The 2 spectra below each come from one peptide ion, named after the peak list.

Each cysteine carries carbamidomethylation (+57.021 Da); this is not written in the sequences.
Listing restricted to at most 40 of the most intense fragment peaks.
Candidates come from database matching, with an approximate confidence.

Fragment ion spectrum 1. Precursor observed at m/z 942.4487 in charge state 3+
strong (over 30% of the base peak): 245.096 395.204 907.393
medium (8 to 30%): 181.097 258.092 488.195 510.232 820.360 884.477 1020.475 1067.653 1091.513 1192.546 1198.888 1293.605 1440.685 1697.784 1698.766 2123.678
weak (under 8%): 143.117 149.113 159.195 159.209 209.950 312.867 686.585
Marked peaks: 395.204 = y3 | 510.232 = y4 | 820.360 = y6 | 907.393 = y7 | 1020.475 = y8 | 1091.513 = y9 | 1192.546 = y10 | 1293.605 = y11 | 1440.685 = y12 | 1697.784 = y14 | 884.477 = b10 | 143.117 = a2 | 245.096 = int. PM[Oxidation] | 258.092 = int. PC
Proposed peptide: AVSTGVQAGIPM[Oxidation]PCFTTALSFYDGYR (good, 90%)
Mods: oxidation on M12 | Formula: C126H189N31O39S2 | Matched intensity: 73% | Protein: 6-phosphogluconate dehydrogenase, decarboxylating (PGD, P52209)

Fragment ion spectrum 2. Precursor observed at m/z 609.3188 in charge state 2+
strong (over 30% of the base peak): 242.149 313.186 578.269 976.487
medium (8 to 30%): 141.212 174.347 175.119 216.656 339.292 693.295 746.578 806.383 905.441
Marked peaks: 175.119 = y1 | 578.269 = y5 | 693.295 = y6 | 806.383 = y7 | 905.441 = y8 | 976.487 = y9 | 242.149 = b2 | 313.186 = b3
Proposed peptide: IQAVIDSGVCR (firm, 99%)
Mods: only the fixed ones | Formula: C50H88N16O17S | Matched intensity: 85%

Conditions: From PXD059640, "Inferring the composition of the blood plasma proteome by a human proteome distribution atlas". This one is from Homo sapiens. The study builds a proteome atlas of 18 human organs and 8 abundant blood cell types to infer which organs and cells contribute proteins to blood plasma, and applies organ-enriched protein panels to plasma from patient cohorts such as sepsis, pancreatitis and myocardial injury. These runs are gel-slice fractions of an erythrocyte lysate from a healthy donor. The protease here was trypsin. Fragment spectra were generated by HCD and measured on Q Exactive.